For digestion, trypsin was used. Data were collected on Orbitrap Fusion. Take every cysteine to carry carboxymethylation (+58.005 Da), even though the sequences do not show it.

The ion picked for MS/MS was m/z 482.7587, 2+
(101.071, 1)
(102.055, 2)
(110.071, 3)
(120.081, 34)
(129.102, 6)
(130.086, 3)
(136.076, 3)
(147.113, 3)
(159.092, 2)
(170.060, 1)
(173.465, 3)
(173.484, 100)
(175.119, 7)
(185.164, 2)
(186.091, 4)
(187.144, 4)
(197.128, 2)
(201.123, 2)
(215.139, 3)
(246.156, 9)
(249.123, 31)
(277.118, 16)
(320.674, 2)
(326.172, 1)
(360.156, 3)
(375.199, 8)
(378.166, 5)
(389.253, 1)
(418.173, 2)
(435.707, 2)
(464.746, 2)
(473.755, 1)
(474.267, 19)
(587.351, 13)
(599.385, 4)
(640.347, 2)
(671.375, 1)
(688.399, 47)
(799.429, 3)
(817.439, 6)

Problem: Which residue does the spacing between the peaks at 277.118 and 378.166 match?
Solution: The residue mass of threonine (T) is 101.048, which matches the gap of 101.048.

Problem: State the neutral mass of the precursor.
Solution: Evaluating 2 × (m/z − 1.00728) gives 963.503 Da.

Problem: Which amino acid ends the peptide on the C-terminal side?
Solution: It is arginine (R).

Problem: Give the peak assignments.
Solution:
175.119: y1
246.156: y2
375.199: y3
474.267: y4
587.351: y5
688.399: y6
817.439: y7
277.118: b2
378.166: b3
671.375: y6-NH3
799.429: y7-H2O
360.156: b3-H2O
249.123: a2
473.755: prec-H2O(2+)
187.144: internal-TL-CO
197.128: internal-TL-H2O
215.139: internal-TL
102.055: immonium E
120.081: immonium F

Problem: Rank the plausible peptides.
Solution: FETLVEAR
Probability correct: 0.99
Close rivals: n/a